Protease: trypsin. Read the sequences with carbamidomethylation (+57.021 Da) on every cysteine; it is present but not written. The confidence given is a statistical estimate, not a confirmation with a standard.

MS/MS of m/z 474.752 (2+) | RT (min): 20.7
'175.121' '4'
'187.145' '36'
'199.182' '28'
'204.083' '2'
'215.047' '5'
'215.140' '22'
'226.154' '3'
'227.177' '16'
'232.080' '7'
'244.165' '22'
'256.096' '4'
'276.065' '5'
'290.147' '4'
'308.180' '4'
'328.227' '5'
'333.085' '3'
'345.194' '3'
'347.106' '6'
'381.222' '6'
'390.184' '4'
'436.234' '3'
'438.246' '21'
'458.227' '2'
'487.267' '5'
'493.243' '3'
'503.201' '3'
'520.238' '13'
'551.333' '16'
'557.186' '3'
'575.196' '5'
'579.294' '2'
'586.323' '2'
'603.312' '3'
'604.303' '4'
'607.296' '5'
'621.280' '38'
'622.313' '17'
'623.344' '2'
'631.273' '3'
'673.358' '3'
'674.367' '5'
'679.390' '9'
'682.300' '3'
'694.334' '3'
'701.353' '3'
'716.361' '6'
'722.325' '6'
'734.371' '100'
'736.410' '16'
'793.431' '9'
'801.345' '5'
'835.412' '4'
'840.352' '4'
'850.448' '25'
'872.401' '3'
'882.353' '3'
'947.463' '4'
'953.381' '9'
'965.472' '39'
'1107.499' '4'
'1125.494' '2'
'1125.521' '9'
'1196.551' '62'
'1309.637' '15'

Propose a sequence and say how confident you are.
TILTTEDR (98%)

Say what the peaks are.
y1 175.121
y2 290.147
y4 520.238
y6 734.371
b2 215.140
b3 328.227
y6-18 716.361
a2 187.145

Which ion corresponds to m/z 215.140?
At m/z 215.140 the ion is b2, which denotes the first 2 residues (TI), charge 1+.

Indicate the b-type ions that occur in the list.
b2 and b3.

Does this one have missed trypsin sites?
The peptide contains none.

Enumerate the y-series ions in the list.
y1, y2, y4 and y6.